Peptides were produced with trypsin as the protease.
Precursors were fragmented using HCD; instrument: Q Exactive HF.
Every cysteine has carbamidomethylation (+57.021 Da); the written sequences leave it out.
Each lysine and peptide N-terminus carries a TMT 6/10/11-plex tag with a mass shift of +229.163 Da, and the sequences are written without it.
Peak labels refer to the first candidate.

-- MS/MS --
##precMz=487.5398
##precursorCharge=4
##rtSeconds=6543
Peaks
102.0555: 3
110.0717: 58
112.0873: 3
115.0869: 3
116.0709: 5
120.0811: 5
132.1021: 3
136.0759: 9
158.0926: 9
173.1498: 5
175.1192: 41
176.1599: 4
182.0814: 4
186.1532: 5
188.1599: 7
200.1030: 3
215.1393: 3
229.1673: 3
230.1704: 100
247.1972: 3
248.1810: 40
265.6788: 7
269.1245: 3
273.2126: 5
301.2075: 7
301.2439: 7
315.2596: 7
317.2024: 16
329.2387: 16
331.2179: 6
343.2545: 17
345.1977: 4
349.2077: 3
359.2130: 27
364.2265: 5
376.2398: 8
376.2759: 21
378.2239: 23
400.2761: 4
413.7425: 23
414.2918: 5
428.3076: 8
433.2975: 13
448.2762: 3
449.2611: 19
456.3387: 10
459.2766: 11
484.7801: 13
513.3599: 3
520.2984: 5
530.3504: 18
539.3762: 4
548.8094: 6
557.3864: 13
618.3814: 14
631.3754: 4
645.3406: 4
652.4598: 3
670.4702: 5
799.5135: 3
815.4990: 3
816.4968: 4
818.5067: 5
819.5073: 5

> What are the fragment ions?
- immonium H, 110.07
- immonium F, 120.08
- internal AAG, 200.10
- intact tag, 230.17
- y3++, 265.68
- a1, 273.21
- b1, 301.21
- y1, 376.28
- b5++, 378.22
- b6++, 413.74
- y2, 433.30
- b2, 448.28
- b7++, 449.26
- b8++, 484.78
- b9++, 520.30
- y3, 530.35
- b10++, 548.81
- b4, 618.38

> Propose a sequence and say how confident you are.
AFLGHAAAAGAHLPGK (confidence 99%)

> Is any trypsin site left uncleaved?
No site was missed.

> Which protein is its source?
Light harvesting protein (EHUX00137_LOCUS12763, A0A7S3S2B9), residues 136 to 151 (not unique: other genes encoding it, 3).

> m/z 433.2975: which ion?
The signal at m/z 433.2975 corresponds to y2, namely the last 2 residues (GK), charge 1+.

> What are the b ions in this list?
b1, b2, b4, b5, b6, b7, b8, b9 and b10.